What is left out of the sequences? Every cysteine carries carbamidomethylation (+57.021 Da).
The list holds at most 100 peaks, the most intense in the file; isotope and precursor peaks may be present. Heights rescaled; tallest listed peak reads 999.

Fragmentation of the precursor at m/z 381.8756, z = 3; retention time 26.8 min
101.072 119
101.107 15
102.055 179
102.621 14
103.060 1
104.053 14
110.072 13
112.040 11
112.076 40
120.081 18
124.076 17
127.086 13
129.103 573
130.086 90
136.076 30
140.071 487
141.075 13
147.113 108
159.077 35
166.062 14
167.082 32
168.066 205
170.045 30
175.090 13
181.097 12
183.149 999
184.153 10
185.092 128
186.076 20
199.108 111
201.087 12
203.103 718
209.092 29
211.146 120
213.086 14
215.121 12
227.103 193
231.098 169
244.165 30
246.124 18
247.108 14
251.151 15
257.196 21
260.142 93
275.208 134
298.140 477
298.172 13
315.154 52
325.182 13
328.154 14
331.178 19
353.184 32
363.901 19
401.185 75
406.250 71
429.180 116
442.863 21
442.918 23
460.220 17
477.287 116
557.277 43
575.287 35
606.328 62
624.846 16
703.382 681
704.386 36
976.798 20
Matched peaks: 147.11 = y1 +K, 275.21 = y2 +K, 406.25 = y3 +M, 477.29 = y4 +A, 606.33 = y5 +E, 703.38 = y6 +P, 231.10 = b2 +TE, 328.15 = b3 +P, 129.10 = y1-H2O, 130.09 = y1-NH3, 257.20 = y2-H2O, 213.09 = b2-H2O, 203.10 = a2, 298.14 = PEA internal, 331.18 = AMK internal, 429.18 = PEAM internal, 460.22 = EAMK internal, 557.28 = PEAMK internal, 101.11 = immonium K, 102.06 = immonium E, 104.05 = immonium M, 103.06 = immonium E iso1, 704.39 = y6 iso1
First choice: TEPIPEAMKK - high, 99%
Modifications: none
Monoisotopic mass: 1142.6005 Da
Precursor error: +3.9 ppm
Cleavages seen: 8 of 9
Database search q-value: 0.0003
Stretches of unproven order: T1-E2

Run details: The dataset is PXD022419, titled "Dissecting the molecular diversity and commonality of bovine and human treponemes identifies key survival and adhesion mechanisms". The sample: material: cell pellet. Proteins were subjected to digestion with trypsin. Source instrument: Q Exactive.